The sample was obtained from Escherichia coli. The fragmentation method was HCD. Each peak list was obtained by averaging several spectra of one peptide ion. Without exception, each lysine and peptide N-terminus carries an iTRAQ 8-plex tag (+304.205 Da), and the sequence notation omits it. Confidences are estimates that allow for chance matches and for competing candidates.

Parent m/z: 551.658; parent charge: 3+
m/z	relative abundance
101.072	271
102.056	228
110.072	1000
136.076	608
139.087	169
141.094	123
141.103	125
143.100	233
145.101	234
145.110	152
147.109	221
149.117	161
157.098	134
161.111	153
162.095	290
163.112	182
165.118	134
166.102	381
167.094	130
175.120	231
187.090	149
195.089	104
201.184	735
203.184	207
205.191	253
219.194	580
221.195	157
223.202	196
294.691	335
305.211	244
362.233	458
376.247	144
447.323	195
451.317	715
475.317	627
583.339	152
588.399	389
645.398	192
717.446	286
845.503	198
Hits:
  GILEQYGHK - 99%
Elemental formula: C61[13C]14H121N19[15N]2O20 | Theoretical neutral mass: 1651.9507 Da | Intensity explained: 52% | Taxon: Escherichia coli | Stretches of unproven order: none
Labelled peaks: Q immonium = 101.072, E immonium = 102.056, H immonium = 110.072, Y immonium = 136.076, internal GH-CO = 167.094, internal GH = 195.089, y2^2+ = 294.691, tag ion = 305.211, b1 = 362.233, a2 = 447.323, y1 = 451.317, b2 = 475.317, b3 = 588.399, y3 = 645.398, b4 = 717.446, b5 = 845.503